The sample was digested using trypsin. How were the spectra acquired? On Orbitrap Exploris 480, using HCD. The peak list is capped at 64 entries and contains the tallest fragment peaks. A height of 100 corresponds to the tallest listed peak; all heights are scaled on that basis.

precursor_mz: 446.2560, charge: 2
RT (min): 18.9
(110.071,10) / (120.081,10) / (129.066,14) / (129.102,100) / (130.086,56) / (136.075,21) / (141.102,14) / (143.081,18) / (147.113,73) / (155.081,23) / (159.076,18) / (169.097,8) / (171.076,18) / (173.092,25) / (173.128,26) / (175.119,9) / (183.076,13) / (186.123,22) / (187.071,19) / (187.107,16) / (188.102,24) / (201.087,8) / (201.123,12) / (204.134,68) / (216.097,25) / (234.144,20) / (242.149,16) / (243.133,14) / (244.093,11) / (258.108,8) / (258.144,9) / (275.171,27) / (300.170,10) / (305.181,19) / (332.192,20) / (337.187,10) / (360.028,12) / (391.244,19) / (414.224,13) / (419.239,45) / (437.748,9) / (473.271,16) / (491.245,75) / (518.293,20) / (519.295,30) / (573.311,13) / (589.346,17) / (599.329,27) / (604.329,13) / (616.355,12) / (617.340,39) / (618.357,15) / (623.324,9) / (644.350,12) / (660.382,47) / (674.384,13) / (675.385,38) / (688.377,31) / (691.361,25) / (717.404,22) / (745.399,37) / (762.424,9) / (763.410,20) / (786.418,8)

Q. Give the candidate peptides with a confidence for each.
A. RYVPTAGK [95%]

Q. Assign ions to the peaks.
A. 129.102 y1-H2O | 147.113 y1 | 204.134 y2 | 130.086 y1-NH3 | 660.382 a6 | 419.239 b3 | 617.340 b5 | 745.399 b7 | 688.377 b6 | 599.329 b5-H2O | 275.171 y3 | 717.404 a7 | 186.123 y2-H2O | 136.075 Imm-Y | 391.244 a3 | 589.346 a5 | 473.271 y5 | 187.107 y2-NH3 | 300.170 b5-H2O++ | 258.144 y3-NH3

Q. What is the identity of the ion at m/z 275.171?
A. What appears at m/z 275.171 is y3, namely the last 3 residues (AGK), charge 1+.

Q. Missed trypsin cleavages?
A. Cleavage did not occur after R1; the total is 1.

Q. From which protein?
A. Synaptotagmin-1 (SYT1, P48018), residues 282 to 289 (other genes whose proteins hold it: 2).

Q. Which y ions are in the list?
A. y1, y2, y3 and y5.